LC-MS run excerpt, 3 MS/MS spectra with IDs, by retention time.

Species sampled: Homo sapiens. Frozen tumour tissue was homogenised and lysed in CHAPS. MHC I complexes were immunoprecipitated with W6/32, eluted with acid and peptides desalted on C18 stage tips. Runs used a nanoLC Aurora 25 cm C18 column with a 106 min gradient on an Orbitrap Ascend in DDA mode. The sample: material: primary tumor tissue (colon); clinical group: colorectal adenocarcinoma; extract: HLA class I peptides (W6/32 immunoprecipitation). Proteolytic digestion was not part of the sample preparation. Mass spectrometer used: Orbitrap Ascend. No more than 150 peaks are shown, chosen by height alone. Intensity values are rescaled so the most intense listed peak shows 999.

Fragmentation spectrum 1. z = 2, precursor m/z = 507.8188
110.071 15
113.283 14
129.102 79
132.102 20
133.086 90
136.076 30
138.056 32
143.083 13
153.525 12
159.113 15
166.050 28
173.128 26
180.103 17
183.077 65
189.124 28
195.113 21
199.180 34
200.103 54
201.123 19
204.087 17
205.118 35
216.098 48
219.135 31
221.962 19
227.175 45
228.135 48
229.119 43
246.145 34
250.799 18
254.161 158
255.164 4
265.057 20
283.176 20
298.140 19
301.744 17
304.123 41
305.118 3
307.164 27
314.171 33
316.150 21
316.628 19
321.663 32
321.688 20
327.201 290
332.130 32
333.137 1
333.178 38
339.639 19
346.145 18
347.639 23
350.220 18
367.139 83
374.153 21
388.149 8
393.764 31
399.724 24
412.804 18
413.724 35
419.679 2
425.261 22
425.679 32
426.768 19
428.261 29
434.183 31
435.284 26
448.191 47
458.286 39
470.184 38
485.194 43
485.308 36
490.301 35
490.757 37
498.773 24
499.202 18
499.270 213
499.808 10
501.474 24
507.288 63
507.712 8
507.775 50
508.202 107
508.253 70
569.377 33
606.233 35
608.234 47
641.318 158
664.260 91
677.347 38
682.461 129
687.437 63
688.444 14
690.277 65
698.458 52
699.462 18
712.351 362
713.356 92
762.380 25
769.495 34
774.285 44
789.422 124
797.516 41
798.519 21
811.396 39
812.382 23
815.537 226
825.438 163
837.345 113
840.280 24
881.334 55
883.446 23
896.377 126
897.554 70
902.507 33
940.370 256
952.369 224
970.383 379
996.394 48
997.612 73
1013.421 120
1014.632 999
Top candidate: AQKKLISQV (prob. 90%)
Cleavages seen: 6 of 8
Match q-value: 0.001
Marked peaks: y2 at 246.145 | y3 at 333.178 | y6 at 687.437 | y7 at 815.537 | b2 at 200.103 | b5 at 569.377 | b6 at 682.461 | b7 at 769.495 | b8 at 897.554 | y2-H2O at 228.135 | y2-NH3 at 229.119 | y3-NH3 at 316.150 | b2-NH3 at 183.077 | prec at 1014.632 | y6 iso1 at 688.444

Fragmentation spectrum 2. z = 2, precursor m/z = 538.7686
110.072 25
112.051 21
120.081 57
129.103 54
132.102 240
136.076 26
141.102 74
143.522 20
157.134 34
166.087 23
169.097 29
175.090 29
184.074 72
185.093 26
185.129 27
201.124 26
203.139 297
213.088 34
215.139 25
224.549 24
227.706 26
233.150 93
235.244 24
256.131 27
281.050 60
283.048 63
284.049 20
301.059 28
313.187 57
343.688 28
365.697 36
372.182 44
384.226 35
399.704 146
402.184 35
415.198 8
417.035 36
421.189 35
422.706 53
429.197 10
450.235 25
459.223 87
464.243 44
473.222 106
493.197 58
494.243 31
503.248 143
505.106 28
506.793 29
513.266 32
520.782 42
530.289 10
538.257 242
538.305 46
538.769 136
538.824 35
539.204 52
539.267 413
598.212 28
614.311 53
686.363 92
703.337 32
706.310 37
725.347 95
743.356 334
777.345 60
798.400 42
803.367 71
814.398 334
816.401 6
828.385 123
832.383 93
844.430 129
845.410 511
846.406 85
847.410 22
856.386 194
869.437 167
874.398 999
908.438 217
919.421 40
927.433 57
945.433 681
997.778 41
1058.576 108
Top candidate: APSKETEMAL (prob. 99%)
Cleavages seen: 9 of 9
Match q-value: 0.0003
Marked peaks: y1 at 132.102 | y2 at 203.139 | y8 at 908.438 | y9²⁺ at 503.248 | b2 at 169.097 | b3 at 256.131 | b4 at 384.226 | b5 at 513.266 | b6 at 614.311 | b7 at 743.356 | b7²⁺ at 372.182 | b8 at 874.398 | b9 at 945.433 | b9²⁺ at 473.222 | y2-H2O at 185.129 | y9-H2O²⁺ at 494.243 | b7-H2O at 725.347 | b8-H2O at 856.386 | b9-H2O at 927.433 | a2 at 141.102 | a8 at 846.406 | prec²⁺ at 538.769 | internal PS at 185.093 | internal PSK at 313.187 | a8 iso1 at 847.410

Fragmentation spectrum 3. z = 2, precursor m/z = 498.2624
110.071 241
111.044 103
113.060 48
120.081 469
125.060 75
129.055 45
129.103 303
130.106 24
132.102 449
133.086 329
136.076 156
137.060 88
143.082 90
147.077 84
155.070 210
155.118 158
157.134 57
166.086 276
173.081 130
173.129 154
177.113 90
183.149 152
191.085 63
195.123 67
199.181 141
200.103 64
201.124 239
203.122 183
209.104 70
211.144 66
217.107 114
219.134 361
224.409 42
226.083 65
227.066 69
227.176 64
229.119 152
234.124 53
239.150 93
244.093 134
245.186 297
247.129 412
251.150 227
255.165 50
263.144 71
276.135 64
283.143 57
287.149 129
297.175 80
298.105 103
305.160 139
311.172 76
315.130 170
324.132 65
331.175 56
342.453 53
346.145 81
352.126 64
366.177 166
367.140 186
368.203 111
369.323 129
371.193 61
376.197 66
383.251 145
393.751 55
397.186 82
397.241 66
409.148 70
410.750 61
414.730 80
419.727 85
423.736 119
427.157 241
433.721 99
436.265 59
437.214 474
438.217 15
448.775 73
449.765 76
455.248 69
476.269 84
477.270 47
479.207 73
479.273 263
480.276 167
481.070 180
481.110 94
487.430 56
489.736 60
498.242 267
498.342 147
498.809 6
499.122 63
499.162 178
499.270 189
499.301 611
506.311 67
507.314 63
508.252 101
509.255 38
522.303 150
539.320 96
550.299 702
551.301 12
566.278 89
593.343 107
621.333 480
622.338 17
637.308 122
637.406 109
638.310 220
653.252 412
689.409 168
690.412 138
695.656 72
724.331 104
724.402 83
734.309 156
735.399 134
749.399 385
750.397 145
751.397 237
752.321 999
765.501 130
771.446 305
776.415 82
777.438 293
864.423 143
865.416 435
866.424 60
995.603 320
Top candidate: LHDALAQDL (prob. 99%)
Cleavages seen: 7 of 8
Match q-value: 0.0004
Marked peaks: y1 at 132.102 | y2 at 247.129 | b2 at 251.150 | b3 at 366.177 | b4 at 437.214 | b5 at 550.299 | b6 at 621.333 | b6²⁺ at 311.172 | b7 at 749.399 | b8 at 864.423 | y2-H2O at 229.119 | a5 at 522.303 | a6 at 593.343 | internal AQD at 315.130 | internal HDA at 324.132 | internal DALA at 371.193 | H immonium at 110.071 | b4 iso1 at 438.217 | b5 iso1 at 551.301 | b6 iso1 at 622.338 | b7 iso1 at 750.397